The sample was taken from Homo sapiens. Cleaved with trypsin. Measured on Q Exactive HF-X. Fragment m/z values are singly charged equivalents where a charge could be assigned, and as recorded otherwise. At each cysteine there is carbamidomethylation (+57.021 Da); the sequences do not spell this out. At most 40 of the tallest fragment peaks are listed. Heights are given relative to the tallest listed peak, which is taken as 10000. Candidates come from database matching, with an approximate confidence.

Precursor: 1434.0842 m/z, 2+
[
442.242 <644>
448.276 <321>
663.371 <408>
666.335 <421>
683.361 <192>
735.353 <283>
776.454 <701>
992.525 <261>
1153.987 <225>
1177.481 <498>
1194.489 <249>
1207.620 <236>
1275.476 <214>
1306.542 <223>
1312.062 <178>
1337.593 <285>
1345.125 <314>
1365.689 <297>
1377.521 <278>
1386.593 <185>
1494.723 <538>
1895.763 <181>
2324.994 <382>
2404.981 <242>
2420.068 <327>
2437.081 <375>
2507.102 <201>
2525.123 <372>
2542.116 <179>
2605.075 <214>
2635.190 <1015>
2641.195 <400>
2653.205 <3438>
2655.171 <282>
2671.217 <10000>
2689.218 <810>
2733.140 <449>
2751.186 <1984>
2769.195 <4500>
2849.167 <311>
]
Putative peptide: GLRDSHS[Phospho]S[Phospho]EEDEASSQTDLSQTISK - high, 85%
PTMs: phosphorylation on S7 and phosphorylation on S8
Molecular formula: C107H177N33O55P2
Theoretical neutral mass: 2866.1543 Da
Protein's organism: Homo sapiens
Neutral mass: 2866.154 Da
Order taken from the database: G1-D4, S5-H6, S7-D11, A13-S14, S15-Q16, T17-D18, S20-Q21, T22-K25
Fragment assignments: [(442.242, "b4"), (448.276, "y4"), (663.371, "y6"), (666.335, "b6"), (735.353, "b7-H3PO4"), (776.454, "y7"), (992.525, "y9"), (1207.620, "y11"), (1275.476, "b11-H3PO4"), (1365.689, "y13"), (1494.723, "y14")]